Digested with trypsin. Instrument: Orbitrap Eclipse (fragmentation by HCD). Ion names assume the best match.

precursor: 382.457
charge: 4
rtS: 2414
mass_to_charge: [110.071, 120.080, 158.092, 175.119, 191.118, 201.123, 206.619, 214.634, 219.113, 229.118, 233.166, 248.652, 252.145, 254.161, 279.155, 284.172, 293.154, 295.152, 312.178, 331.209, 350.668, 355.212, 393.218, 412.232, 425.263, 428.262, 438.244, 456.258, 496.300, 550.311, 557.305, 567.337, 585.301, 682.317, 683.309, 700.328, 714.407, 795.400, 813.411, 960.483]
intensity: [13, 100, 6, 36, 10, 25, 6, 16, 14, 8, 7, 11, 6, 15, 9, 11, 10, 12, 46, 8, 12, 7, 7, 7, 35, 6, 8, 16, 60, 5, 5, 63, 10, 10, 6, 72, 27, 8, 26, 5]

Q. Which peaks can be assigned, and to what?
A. 175.119 -> y1, 312.178 -> y2, 425.263 -> y3, 496.300 -> y4, 248.652 -> y4++, 567.337 -> y5, 284.172 -> y5++, 714.407 -> y6, 254.161 -> b2, 355.212 -> b3, 456.258 -> b4, 585.301 -> b5, 293.154 -> b5++, 700.328 -> b6, 350.668 -> b6++, 813.411 -> b7, 960.483 -> b8, 158.092 -> y1-NH3, 295.152 -> y2-NH3, 550.311 -> y5-NH3, 438.244 -> b4-H2O, 682.317 -> b6-H2O, 795.400 -> b7-H2O, 428.262 -> a4, 557.305 -> a5, 191.118 -> int. FA-CO, 201.123 -> int. DL-CO, 219.113 -> int. FA, 229.118 -> int. DL, 110.071 -> imm. H, 120.080 -> imm. F

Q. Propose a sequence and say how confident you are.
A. PRTTEDLFAAIHR (99%)

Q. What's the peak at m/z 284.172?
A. Peak m/z 284.172 -> y5++: the last 5 residues (AAIHR), charge 2+.